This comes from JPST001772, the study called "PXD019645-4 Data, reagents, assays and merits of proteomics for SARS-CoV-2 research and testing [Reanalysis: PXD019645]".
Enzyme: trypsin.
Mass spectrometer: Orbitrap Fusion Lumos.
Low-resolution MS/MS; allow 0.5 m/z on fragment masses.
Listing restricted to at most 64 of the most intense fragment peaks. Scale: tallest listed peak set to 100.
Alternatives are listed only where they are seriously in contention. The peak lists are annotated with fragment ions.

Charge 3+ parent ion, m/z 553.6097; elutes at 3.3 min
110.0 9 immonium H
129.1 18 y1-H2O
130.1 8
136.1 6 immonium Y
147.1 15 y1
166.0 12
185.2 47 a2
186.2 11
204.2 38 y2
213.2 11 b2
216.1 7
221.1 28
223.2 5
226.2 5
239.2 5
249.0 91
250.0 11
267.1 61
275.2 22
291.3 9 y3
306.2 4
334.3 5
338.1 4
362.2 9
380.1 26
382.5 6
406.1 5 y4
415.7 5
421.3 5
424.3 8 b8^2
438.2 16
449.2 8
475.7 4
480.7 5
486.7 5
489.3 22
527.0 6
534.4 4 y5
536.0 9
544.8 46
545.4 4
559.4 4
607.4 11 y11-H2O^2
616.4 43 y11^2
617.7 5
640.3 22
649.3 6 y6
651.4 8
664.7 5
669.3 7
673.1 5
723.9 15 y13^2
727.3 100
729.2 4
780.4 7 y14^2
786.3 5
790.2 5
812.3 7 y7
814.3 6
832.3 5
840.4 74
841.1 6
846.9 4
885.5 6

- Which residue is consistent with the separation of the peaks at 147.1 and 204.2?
  Measured gap 57.1 versus residue mass 57.0: a match to glycine (G).

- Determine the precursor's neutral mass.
  1657.807 Da, the result of (m/z minus 1.00728) times 3.

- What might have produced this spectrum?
  VITNPQGHYDKDSGK (99%)

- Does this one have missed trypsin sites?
  1 found, after K11.

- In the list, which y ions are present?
  y1, y2, y3, y4, y5, y6, y7, y11, y13 and y14.

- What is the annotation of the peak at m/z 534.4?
  The m/z 534.4 peak is y5, meaning the last 5 residues (KDSGK), charge 1+.

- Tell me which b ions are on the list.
  b2 and b8.